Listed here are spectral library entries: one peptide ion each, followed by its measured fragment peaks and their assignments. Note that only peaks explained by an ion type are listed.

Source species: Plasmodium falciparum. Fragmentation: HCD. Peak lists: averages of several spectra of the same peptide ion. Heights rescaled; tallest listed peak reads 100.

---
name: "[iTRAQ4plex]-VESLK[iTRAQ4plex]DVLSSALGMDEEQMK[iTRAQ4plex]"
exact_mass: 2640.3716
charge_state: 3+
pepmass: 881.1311
m_z: [145.108, 244.178, 245.077, 291.215, 422.256, 423.267, 442.242, 460.253, 480.784, 530.319, 532.304, 533.287, 550.314, 555.326, 573.336, 586.861, 588.349, 621.372, 630.378, 661.348, 664.888, 673.894, 679.357, 700.405, 709.413, 790.392, 808.399, 923.427, 960.560, 1054.468, 1059.630, 1111.489]
I: [21.7, 5.3, 3.8, 68.7, 32.3, 7.5, 3.9, 4.6, 100.0, 48.2, 5.6, 16.3, 8.9, 4.8, 54.6, 35.4, 4.2, 19.6, 14.1, 4.5, 25.7, 7.5, 10.1, 21.1, 4.9, 4.3, 11.7, 10.1, 11.1, 5.0, 5.3, 10.2]
ion: ["tag ion", "b1", "DE internal", "y1", "y2", "b5^2", "b3-H2O", "b3", "b6^2", "b7^2", "y3-H2O", "y3-NH3", "y3", "b4-H2O", "b4", "b8^2", "SLK[iTRAQ4plex]D internal", "b9-H2O^2", "b9^2", "y4-H2O", "b10-H2O^2", "b10^2", "y4", "b11-H2O^2", "b11^2", "y5-H2O", "y5", "y6", "b6", "y7", "b7", "y8"]
Match probability: 99%